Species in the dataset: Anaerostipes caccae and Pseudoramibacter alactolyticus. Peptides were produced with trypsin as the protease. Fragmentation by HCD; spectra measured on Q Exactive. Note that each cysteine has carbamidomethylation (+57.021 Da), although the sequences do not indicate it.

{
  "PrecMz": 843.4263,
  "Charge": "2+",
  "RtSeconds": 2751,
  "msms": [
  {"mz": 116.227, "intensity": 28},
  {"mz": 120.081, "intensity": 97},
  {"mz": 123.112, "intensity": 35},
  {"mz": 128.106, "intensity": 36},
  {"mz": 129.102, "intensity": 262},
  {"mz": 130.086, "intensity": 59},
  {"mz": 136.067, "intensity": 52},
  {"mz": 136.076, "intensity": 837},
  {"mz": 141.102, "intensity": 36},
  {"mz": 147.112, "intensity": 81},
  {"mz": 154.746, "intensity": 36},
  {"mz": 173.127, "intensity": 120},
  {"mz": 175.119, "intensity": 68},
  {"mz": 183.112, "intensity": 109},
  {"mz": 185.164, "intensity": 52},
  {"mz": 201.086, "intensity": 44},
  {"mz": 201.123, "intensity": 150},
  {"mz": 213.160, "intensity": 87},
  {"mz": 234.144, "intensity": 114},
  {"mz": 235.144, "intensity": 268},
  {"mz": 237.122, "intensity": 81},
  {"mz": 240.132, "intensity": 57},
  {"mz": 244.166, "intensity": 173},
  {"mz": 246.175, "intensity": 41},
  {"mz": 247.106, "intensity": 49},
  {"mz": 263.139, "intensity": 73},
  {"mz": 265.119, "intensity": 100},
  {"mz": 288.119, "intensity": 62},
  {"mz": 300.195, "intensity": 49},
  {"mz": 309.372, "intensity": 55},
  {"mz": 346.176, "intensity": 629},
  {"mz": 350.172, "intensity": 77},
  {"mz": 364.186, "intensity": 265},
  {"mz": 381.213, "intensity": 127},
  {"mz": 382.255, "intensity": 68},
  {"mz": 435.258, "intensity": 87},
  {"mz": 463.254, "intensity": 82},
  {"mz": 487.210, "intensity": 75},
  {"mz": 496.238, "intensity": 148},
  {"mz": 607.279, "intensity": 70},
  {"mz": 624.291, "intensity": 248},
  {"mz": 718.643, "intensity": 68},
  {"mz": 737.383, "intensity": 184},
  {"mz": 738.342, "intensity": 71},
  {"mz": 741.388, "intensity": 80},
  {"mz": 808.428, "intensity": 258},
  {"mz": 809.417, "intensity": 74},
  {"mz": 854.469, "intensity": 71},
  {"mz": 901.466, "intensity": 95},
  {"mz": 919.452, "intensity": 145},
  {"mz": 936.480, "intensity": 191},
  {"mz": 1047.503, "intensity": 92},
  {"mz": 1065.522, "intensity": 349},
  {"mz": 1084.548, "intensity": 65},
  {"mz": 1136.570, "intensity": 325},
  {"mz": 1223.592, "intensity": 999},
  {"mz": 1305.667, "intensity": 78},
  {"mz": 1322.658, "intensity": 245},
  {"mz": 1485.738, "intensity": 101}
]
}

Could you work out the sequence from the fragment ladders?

A precursor at m/z 843.4263 with charge 2+ means a neutral mass of 1684.838 Da.

y ladder (C-terminus first), start = water + proton (19.018):
y1 147.112: +128.094 = K
y2 234.144: +87.032 = S
y3 381.213: +147.069 = F
y4 496.238: +115.025 = D
y5 624.291: +128.053 = Q
y6 737.383: +113.092 = L/I
y7 808.428: +71.045 = A
y8 936.480: +128.052 = Q
y9 1065.522: +129.042 = E
y10 1136.570: +71.048 = A
y11 1223.592: +87.022 = S
y12 1322.658: +99.066 = V
y13 1485.738: +163.080 = Y
Beyond the last y ion, up to the whole peptide (MH+): 200.11 = a gap consistent with L/I + S, or T + V

b series, N-terminal end first, starting from the mass of a proton (1.007):
b2 201.123: +200.116 = a gap consistent with L/I + S, or T + V
b3 364.186: +163.063 = Y
b4 463.254: +99.068 = V

The steps fix <200.116>YVSAEQALQDFSK, where a mass stands for residues that they leave open. L is written for L/I.

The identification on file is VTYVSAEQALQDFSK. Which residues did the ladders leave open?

200.116 = VT (calculated 200.116)
Calculated mass 1684.831 Da; observed 1684.838 Da.

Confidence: high, 99%
Labelled peaks:
1223.592 → y11
136.076 → Imm-Y
346.176 → b3-18
1065.522 → y9
1136.570 → y10
235.144 → int(YV-28)
364.186 → b3
129.102 → y1-18
808.428 → y7
624.291 → y5
1322.658 → y12
936.480 → y8
737.383 → y6
201.123 → b2
496.238 → y4
919.452 → y8-17
381.213 → y3
173.127 → a2
234.144 → y2
183.112 → b2-18
1485.738 → y13
265.119 → int(TY)
120.081 → Imm-F
1047.503 → y9-18
435.258 → a4
463.254 → b4
147.112 → y1
237.122 → int(TY-28)
350.172 → int(YVS)
263.139 → int(YV)
607.279 → y5-17
288.119 → int(SAE)
130.086 → y1-17
247.106 → int(TY-18)
201.086 → int(AE)